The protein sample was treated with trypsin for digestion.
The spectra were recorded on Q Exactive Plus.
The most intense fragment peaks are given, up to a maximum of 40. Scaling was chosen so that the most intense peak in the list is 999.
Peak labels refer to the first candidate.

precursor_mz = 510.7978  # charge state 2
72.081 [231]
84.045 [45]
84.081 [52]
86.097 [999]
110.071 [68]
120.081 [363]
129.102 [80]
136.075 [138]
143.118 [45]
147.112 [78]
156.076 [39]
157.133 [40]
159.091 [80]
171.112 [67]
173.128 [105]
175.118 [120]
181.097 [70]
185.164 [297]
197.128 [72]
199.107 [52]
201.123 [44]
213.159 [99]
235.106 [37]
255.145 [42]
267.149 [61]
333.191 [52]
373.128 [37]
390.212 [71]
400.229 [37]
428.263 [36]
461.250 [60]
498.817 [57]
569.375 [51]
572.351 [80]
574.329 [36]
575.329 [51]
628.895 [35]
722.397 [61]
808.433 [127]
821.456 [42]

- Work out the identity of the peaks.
  - y1 +K, 147.112
- y2 +W, 333.191
- y3 +G, 390.212
- y4 +A, 461.250
- y5 +L, 574.329
- y7 +AY, 808.433
- b2 +IV, 213.159
- y1-H2O, 129.102
- a2, 185.164
- int. VA-CO, 143.118
- int. VA, 171.112
- int. AY, 235.106
- imm(V), 72.081
- imm(K-NH3), 84.081
- imm(L/I), 86.097
- imm(Y), 136.075
- imm(W), 159.091

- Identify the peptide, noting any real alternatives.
  IVAYLAGWK
Estimated confidence: 99%
Alternatives: none found

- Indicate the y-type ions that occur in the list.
  y1, y2, y3, y4, y5 and y7.